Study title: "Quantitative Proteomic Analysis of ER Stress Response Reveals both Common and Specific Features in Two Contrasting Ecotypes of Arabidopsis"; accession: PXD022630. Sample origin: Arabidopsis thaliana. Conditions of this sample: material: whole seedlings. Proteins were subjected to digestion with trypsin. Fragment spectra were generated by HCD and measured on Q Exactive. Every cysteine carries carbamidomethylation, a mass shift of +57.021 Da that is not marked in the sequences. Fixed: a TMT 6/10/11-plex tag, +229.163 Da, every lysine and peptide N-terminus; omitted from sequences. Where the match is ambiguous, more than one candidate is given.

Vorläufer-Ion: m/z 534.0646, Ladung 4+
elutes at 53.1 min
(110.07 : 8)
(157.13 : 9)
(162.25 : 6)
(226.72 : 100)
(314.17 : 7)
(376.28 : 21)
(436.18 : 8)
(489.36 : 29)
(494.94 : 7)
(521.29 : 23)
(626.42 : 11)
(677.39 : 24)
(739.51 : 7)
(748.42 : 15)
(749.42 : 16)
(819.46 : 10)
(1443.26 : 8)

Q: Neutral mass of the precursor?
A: Computed: 2132.229 Da. Method: (m/z − 1.00728) × 4.

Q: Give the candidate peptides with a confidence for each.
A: YAGVGAAIEYAVLHLK
Chance of being right: 99%

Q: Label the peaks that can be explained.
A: 489.36: y2, 677.39: b5, 521.29: b3, 376.28: y1, 748.42: b6, 626.42: y3, 819.46: b7, 110.07: imm. H, 739.51: y4, 314.17: int(AIE)

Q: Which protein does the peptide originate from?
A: Beta carbonic anhydrase 2, chloroplastic (BCA2, P42737), residues 198 to 213 (shared; other genes: 5).